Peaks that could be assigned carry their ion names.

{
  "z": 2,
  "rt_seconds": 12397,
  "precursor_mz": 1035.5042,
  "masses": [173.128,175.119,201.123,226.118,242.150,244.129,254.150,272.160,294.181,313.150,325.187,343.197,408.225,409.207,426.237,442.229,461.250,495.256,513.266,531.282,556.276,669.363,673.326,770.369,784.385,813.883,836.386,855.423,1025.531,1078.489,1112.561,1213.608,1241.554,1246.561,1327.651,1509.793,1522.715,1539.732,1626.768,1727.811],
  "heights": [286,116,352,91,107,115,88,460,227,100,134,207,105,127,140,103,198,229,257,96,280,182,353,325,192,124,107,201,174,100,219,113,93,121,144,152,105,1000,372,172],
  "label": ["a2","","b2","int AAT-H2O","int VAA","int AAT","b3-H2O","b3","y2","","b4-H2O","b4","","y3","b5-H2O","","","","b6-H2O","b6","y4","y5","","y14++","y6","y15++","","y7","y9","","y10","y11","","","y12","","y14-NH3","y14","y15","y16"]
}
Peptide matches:
1. TVAATSPDNTSGLADIFDFK: 99%
Chemical formula: C91H140N22O33; Precursor mass error: -0.7 ppm; Share of listed intensity explained: 78%; Bonds covered: 15 of 19; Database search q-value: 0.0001; Residues whose order the peaks leave open: T1-V2, P7-D8, G12-L13, F19-K20

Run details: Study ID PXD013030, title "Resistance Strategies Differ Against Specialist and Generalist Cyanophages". The sample: organism: Synechococcus; treatment: cyanophage infection. Protein cleavage by trypsin. Tandem mass spectra were obtained on Q Exactive by means of HCD fragmentation.